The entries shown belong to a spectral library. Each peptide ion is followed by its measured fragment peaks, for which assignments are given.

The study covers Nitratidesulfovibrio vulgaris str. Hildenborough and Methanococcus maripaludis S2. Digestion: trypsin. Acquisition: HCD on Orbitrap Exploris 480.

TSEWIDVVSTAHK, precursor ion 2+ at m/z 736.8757
102.055 11 E immonium
110.072 13 H immonium
120.081 22
129.102 11 y1-H2O
159.092 53 W immonium
161.092 10 a2
171.077 15 b2-H2O
189.087 13 b2
272.174 20
284.172 17 y2
300.120 33 b3-H2O
316.130 9 int. EW
318.131 29 b3
421.209 8
476.215 14 a4
480.272 9
504.210 24 b4
543.290 29 y5
556.284 7
617.318 14
618.330 9
642.359 33 y6
655.355 14
701.841 34
730.698 7
741.430 26 y7
768.441 16
769.442 18
845.424 10
846.425 17
847.425 17
856.455 100 y8
915.508 14
916.511 22
969.539 69 y9
1104.525 10
1105.524 12
1155.618 30 y10
1188.599 20
1284.664 9 y11
Match confidence: 0.99